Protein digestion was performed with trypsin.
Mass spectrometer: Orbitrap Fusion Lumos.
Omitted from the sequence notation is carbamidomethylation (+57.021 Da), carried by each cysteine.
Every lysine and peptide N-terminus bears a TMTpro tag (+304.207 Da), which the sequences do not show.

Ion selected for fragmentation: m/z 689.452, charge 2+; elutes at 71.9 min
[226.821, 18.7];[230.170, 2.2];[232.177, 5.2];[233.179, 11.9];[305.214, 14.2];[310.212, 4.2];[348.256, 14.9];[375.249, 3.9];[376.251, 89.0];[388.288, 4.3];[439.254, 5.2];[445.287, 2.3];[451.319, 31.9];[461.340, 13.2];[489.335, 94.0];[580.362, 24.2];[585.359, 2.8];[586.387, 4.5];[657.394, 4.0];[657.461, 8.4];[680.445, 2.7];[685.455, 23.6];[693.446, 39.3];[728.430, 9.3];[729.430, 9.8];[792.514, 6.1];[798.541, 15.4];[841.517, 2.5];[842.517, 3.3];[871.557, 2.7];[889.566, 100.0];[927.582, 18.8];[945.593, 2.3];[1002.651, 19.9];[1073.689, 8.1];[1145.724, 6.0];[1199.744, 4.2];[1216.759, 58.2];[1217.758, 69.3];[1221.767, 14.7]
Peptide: ALPVLEK, 0.99
Modified residues: only the fixed ones | Monoisotopic mass: 1376.8888 Da | Share of listed intensity explained: 69% | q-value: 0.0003 | Neutral mass: 1376.889 Da | Residues the ladder does not order: none
Peak identities: 451.319: y1; 580.362: y2; 693.446: y3; 792.514: y4; 889.566: y5; 445.287: y5 2+; 1002.651: y6; 376.251: b1; 489.335: b2; 586.387: b3; 685.455: b4; 798.541: b5; 927.582: b6; 871.557: y5-H2O; 348.256: a1; 461.340: a2; 657.461: a4; 680.445: p-H2O 2+; 310.212: internal-LPV; 439.254: internal-PVLE; 305.214: cleaved tag